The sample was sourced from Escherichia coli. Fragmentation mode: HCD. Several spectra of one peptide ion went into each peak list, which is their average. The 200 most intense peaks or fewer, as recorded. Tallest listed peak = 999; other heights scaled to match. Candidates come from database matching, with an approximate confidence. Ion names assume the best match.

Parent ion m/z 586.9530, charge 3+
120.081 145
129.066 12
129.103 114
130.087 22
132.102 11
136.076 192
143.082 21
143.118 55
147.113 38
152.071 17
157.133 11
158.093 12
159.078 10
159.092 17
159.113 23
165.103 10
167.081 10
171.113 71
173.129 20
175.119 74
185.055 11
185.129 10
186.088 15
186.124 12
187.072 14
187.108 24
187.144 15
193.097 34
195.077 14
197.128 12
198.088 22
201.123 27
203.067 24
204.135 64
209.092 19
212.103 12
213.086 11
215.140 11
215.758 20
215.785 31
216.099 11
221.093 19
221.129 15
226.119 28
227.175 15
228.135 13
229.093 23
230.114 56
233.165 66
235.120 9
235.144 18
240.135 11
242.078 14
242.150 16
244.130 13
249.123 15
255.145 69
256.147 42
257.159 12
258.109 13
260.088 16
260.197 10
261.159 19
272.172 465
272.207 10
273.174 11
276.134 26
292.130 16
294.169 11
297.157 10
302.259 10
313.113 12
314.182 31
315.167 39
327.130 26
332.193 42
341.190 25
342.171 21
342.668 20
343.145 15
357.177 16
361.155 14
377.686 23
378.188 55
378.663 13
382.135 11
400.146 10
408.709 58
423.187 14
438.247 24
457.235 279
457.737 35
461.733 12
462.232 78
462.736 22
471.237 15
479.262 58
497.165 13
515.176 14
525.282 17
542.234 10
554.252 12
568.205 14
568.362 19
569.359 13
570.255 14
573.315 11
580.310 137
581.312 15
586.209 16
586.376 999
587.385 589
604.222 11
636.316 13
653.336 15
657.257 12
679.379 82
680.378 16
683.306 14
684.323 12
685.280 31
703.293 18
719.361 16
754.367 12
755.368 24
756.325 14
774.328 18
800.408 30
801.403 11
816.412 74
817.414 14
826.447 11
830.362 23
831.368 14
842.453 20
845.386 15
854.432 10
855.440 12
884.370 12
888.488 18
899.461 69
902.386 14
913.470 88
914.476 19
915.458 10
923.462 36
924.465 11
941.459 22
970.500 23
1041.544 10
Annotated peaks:
* 147.113 = y1 +K
* 204.135 = y2 +G
* 438.247 = y4 +PH
* 525.282 = y5 +S
* 653.336 = y6 +Q
* 800.408 = y7 +F
* 1041.544 = y9 +QL
* 244.130 = b2 +DK
* 341.190 = b3 +P
* 570.255 = b5 +DN
* 129.103 = y1-H2O
* 130.087 = y1-NH3
* 186.124 = y2-H2O
* 187.108 = y2-NH3
* 636.316 = y6-NH3
* 226.119 = b2-H2O
* 327.130 = internal PDN
* 120.081 = imm(F)
* 801.403 = y7 isotope
Possible identities:
* DKPDNF(deam)QLFQSPHGK - 99%
Modified residues: deamidation on F6
Theoretical neutral mass: 1757.8373 Da
Share of listed intensity explained: 11%
Cleavages seen: 10 of 14